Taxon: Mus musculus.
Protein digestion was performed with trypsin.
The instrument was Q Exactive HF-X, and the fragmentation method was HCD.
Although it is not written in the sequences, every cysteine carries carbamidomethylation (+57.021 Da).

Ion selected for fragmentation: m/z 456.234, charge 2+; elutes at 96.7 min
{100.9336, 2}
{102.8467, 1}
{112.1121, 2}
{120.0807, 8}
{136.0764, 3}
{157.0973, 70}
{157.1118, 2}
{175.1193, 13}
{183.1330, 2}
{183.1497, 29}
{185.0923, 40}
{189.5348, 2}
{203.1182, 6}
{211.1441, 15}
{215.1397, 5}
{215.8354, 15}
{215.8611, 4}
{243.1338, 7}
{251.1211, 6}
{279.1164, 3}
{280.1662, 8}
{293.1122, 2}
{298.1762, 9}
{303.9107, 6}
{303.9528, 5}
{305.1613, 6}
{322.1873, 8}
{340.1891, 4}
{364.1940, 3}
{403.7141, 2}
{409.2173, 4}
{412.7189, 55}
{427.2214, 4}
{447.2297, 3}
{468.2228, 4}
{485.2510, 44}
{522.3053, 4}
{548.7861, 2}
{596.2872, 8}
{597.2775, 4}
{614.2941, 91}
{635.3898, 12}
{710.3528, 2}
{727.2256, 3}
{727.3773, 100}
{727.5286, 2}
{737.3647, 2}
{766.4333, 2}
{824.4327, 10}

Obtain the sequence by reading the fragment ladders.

Given a precursor m/z of 456.234 and a charge of 2+, the neutral mass equals 910.453 Da.

Start at 19.018 (water plus a proton) and follow the y series from the C-terminus:
y1 175.1193: +156.1015 = R
y2 322.1873: +147.0680 = F
y3 485.2510: +163.0637 = Y
y4 614.2941: +129.0431 = E
y5 727.3773: +113.0832 = L/I
y6 824.4327: +97.0554 = P
Mass difference, last y ion to MH+: 87.03 = S

Series: b; read from: N-terminus; start: a proton (1.007):
b2 185.0923: +184.0850 = maybe P + S; order not shown
b3 298.1762: +113.0839 = L/I
b4 427.2214: +129.0452 = E
From the end of the b ladder to the whole peptide (MH+, less water): 466.23 = an unread stretch

Answer: the peptide is SPLEYFR, with calculated mass 910.455 Da. The ladders do not distinguish L from I.

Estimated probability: 99%
Annotated peaks:
175.1193: y1
322.1873: y2
485.2510: y3
614.2941: y4
727.3773: y5
364.1940: y5(2+)
824.4327: y6
412.7189: y6(2+)
185.0923: b2
298.1762: b3
427.2214: b4
305.1613: y2-NH3
468.2228: y3-NH3
596.2872: y4-H2O
710.3528: y5-NH3
403.7141: y6-H2O(2+)
280.1662: b3-H2O
157.0973: a2
447.2297: prec-H2O(2+)
183.1497: PL-CO internal
211.1441: PL internal
215.1397: LE-CO internal
243.1338: LE internal
293.1122: EY internal
340.1891: PLE internal
120.0807: Imm-F
136.0764: Imm-Y